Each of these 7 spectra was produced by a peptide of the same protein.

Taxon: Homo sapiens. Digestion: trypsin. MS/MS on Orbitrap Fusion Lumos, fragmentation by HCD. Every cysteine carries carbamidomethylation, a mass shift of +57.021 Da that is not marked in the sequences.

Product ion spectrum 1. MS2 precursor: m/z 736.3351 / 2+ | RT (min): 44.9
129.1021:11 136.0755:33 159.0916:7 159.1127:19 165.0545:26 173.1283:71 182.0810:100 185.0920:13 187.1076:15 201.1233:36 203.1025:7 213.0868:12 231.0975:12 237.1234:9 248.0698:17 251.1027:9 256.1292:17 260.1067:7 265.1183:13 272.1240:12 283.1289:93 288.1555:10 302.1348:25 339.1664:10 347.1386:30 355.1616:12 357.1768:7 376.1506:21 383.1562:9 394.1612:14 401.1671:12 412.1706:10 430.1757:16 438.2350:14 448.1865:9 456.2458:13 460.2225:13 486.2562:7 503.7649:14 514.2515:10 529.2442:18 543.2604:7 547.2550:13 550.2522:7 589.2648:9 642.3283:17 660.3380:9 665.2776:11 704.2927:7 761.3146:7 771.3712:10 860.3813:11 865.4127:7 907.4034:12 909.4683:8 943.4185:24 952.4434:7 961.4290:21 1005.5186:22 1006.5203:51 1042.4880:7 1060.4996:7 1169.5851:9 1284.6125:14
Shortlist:
1. TVSCVLEDGVETY | 99%
Matched peaks: Y immonium = 136.08, int. VS-CO = 159.11, a2 = 173.13, y1 = 182.08, int. VS = 187.11, b2 = 201.12, int. ET-CO = 203.10, int. ET-H2O = 213.09, int. ET = 231.10, int. SC = 248.07, int. CV = 260.11, y2-H2O = 265.12, int. DGV = 272.12, y2 = 283.13, b3 = 288.16, int. VSC = 347.14, y3-H2O = 394.16, int. EDGV = 401.17, y3 = 412.17, b4-H2O = 430.18, b4 = 448.19, int. SCVL = 460.22, b5-H2O = 529.24, b5 = 547.26, y5-H2O = 550.25, b6-H2O = 642.33, b6 = 660.34, y6-H2O = 665.28, b7-H2O = 771.37, y8-H2O = 907.40, b9-H2O = 943.42, b9 = 961.43, b10-H2O = 1042.49, b10 = 1060.50

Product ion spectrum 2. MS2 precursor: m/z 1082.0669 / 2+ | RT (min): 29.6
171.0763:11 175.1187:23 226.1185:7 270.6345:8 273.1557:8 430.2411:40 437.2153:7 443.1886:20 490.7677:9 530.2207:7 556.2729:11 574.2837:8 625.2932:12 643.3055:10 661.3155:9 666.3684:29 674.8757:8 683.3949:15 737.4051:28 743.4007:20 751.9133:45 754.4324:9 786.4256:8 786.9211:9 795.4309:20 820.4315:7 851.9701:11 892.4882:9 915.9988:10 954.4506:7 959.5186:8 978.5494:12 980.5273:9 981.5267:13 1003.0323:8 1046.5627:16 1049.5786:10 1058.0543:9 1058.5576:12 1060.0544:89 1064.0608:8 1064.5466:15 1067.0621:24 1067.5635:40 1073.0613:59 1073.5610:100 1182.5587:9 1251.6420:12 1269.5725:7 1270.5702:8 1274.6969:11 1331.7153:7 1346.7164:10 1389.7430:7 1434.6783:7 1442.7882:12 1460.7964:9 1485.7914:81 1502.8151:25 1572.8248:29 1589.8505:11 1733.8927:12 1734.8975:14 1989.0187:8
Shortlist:
1. TGSSGALSPGGPQAQIAPRPASR | 99%
Matched peaks: y1 = 175.12, int. PQ = 226.12, y4 = 430.24, int. PGGPQ = 437.22, b6-H2O = 443.19, b7-H2O = 556.27, b7 = 574.28, b8-H2O = 643.31, b8 = 661.32, y6-NH3 = 666.37, y13++ = 674.88, y6 = 683.39, y7-NH3 = 737.41, y15-NH3++ = 743.40, y15++ = 751.91, y7 = 754.43, y16-H2O++ = 786.43, y16-NH3++ = 786.92, y16++ = 795.43, y17++ = 851.97, y19++ = 916.00, y20++ = 959.52, y9-NH3 = 978.55, y21++ = 1003.03, y10-NH3 = 1049.58, parent-H2O++ = 1073.06, parent-NH3++ = 1073.56, y12-NH3 = 1274.70, y13-NH3 = 1331.72, y15-NH3 = 1485.79, y15 = 1502.82, y16-NH3 = 1572.82, y16 = 1589.85, b19 = 1733.89, b19 13C = 1734.90, b22 = 1989.02

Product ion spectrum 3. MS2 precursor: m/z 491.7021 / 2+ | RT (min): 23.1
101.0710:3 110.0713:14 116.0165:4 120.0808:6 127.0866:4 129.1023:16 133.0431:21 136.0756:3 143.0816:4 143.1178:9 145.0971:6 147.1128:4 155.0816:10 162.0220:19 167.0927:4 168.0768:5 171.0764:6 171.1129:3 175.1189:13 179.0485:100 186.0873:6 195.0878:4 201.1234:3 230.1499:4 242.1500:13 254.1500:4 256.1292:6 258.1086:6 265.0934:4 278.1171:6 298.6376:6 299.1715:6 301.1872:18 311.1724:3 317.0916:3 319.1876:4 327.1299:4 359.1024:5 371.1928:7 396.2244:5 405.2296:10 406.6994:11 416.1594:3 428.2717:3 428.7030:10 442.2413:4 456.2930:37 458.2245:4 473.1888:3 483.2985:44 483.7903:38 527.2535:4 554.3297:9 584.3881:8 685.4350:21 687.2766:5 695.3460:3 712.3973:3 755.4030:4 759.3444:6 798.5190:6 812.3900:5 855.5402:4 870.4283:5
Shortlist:
1. LQESCSVC | 98%
Matched peaks: Q immonium = 101.07, C(cam) immonium = 133.04, y1 = 179.05, b2 = 242.15, y2 = 278.12, b3 = 371.19, b4 = 458.22, b6-H2O = 687.28

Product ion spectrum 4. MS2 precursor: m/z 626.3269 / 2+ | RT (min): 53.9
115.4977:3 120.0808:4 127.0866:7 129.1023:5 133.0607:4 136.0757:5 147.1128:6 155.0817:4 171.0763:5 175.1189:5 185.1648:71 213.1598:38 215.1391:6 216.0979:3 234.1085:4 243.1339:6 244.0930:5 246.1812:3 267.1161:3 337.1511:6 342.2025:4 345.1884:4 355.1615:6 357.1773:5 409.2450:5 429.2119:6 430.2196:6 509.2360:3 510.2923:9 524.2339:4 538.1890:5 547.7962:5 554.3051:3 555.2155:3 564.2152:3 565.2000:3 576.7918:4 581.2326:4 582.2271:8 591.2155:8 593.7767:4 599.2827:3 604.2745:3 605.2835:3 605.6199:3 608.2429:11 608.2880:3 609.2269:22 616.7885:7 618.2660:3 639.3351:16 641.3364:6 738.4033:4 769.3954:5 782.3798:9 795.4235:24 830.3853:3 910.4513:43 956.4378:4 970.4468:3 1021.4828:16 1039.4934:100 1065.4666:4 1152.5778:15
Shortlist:
1. VLEDGVETYVK | 99%
Matched peaks: y1-H2O = 129.10, Y immonium = 136.08, y1 = 147.11, a2 = 185.16, b2 = 213.16, int. LE-CO = 215.14, int. LE = 243.13, y2 = 246.18, b3 = 342.20, y3 = 409.25, y4 = 510.29, y10++ = 576.79, y5 = 639.34, y6 = 738.40, y7 = 795.42, y8 = 910.45, y9-H2O = 1021.48, y9 = 1039.49, y10 = 1152.58

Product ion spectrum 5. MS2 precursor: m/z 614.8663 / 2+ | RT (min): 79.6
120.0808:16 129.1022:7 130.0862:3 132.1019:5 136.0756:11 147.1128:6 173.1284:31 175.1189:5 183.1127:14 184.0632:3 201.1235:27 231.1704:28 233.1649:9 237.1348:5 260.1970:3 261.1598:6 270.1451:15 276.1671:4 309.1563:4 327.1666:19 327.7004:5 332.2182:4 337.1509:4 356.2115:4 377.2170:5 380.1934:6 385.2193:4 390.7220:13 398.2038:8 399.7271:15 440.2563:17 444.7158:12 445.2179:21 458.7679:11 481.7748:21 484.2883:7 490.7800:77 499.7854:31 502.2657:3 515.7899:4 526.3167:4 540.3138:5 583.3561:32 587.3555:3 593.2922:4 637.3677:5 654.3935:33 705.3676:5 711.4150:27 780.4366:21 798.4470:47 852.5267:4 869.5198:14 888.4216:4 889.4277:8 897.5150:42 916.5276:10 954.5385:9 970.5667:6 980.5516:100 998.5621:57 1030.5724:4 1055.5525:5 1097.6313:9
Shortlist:
1. RLDVVAGSVTVL | 99%
Matched peaks: y1 = 132.10, int. VT-CO = 173.13, int. VT-H2O = 183.11, int. VT = 201.12, y2 = 231.17, b6++ = 327.70, y3 = 332.22, b7++ = 356.21, b3 = 385.22, b8-H2O++ = 390.72, b8++ = 399.73, b9-H2O++ = 440.26, b4 = 484.29, b10-H2O++ = 490.78, b10++ = 499.79, b11-H2O++ = 540.31, b5 = 583.36, b6-NH3 = 637.37, b6 = 654.39, b7 = 711.42, b8-H2O = 780.44, b8 = 798.45, a9 = 869.52, b9 = 897.52, a10 = 970.57, b10-H2O = 980.55, b10 = 998.56, b11 = 1097.63

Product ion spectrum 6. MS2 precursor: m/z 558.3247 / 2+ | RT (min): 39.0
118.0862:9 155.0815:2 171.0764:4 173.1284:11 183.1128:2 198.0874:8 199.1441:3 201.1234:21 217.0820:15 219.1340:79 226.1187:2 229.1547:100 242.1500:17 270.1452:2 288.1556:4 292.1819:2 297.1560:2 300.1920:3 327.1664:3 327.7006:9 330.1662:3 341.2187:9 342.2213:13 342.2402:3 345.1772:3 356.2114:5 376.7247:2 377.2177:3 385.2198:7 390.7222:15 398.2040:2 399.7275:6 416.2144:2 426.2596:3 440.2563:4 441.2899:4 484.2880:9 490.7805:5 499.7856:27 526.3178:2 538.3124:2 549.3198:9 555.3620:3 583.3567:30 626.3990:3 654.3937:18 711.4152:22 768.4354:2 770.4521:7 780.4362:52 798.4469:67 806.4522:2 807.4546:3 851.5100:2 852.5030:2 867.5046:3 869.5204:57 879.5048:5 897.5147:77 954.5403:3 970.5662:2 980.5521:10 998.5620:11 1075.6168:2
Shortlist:
1. RLDVVAGSVTV | 99%
Matched peaks: y1 = 118.09, int. VV = 199.14, y2-H2O = 201.12, y2 = 219.13, int. SVT-H2O = 270.15, int. SVT = 288.16, b5++ = 292.18, y3-H2O = 300.19, b6++ = 327.70, int. GSVT = 345.18, b7++ = 356.21, b3 = 385.22, b8-H2O++ = 390.72, b8++ = 399.73, b9-H2O++ = 440.26, b4 = 484.29, b10-H2O++ = 490.78, b10++ = 499.79, parent-H2O++ = 549.32, a5 = 555.36, b5 = 583.36, a6 = 626.40, b6 = 654.39, b7 = 711.42, a8 = 770.45, b8-H2O = 780.44, b8 = 798.45, a9 = 869.52, b9-H2O = 879.50, b9 = 897.51, a10 = 970.57, b10-H2O = 980.55, b10 = 998.56

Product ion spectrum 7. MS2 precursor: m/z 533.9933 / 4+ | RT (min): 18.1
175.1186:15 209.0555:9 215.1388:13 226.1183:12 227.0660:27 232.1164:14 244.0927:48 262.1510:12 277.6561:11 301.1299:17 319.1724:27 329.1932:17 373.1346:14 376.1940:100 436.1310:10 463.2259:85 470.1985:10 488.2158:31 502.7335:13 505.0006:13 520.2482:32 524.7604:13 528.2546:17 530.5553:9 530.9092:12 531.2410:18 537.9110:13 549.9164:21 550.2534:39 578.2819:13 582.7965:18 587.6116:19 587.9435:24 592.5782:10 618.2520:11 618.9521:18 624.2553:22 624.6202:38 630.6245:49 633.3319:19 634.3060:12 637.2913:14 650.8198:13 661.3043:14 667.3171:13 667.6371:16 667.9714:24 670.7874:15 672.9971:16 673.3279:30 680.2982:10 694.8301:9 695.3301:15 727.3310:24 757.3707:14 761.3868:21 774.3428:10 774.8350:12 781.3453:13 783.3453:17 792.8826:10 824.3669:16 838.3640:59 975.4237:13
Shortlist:
1. DQELGHLNNHHGGSSSSGGSR | 99%
Matched peaks: y1 = 175.12, b2-NH3 = 227.07, y5++ = 232.12, b2 = 244.09, y2 = 262.15, y3 = 319.17, b3 = 373.13, y4 = 376.19, y5 = 463.23, y11++ = 488.22, y16+++ = 530.91, y16+++ 13C = 531.24, y17+++ = 549.92, y6 = 550.25, y18+++ = 587.61, y18+++ 13C = 587.94, y19+++ = 630.62, y7 = 637.29, y14++ = 670.79, b6 = 680.30, y15++ = 727.33, y9 = 781.35, b15-H2O++ = 783.35, y17++ = 824.37, y10 = 838.36, y11 = 975.42

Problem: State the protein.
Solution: EMILIN-1 (EMILIN1, Q9Y6C2).

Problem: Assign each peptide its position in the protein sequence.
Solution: TGSSGALSPGGPQAQIAPRPASR (33-55), TVSCVLEDGVETY (67-79), VLEDGVETYVK (71-81), DQELGHLNNHHGGSSSSGGSR (255-275), LQESCSVC (298-305), RLDVVAGSVTV (368-378), RLDVVAGSVTVL (368-379).

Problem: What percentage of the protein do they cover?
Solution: Sequence coverage: 79/1016 residues, 8%.